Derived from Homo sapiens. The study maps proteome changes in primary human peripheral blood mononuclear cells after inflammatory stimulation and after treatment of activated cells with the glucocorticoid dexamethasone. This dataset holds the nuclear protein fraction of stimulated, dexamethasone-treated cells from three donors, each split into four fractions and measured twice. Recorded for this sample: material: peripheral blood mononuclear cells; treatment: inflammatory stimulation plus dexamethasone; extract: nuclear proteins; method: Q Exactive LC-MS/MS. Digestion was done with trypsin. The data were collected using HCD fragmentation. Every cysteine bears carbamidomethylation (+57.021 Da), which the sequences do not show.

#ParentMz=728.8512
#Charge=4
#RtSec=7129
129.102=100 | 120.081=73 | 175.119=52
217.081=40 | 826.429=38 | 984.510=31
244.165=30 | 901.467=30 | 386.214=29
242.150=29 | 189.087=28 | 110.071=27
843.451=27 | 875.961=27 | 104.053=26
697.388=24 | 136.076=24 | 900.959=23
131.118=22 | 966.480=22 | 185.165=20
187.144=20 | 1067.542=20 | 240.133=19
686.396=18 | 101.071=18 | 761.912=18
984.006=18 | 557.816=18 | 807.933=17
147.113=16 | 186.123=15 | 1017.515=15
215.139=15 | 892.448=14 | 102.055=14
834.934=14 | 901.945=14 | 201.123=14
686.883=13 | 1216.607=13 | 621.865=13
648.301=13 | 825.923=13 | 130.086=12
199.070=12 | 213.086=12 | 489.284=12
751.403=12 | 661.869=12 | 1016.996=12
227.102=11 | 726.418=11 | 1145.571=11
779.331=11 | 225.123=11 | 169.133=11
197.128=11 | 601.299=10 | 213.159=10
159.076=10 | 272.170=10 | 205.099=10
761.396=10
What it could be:
#1 KQEDFMTTMDANEEKINAVVETGRR	0.99
Modified residues: none | Monoisotopic mass: 2911.3804 Da | Bonds covered: 13 of 24 | Neutral mass: 2911.376 Da
Fragment ions:
y1: 175.12
y3+++: 130.09
y4: 489.28
y10++: 557.82
y11++: 621.87
y12++: 686.40
y14++: 807.93
y15++: 843.45
y16++: 900.96
y17++: 966.48
y18++: 1017.00
y19++: 1067.54
b5: 648.30
b6: 779.33
y5-NH3: 601.30
y9-NH3: 984.51
y15-NH3++: 834.93
y16-NH3++: 892.45
b2-NH3: 240.13
b2-H2O++: 120.08
imm(Q): 101.07
imm(E): 102.06
imm(M): 104.05
y16++ M+1: 901.47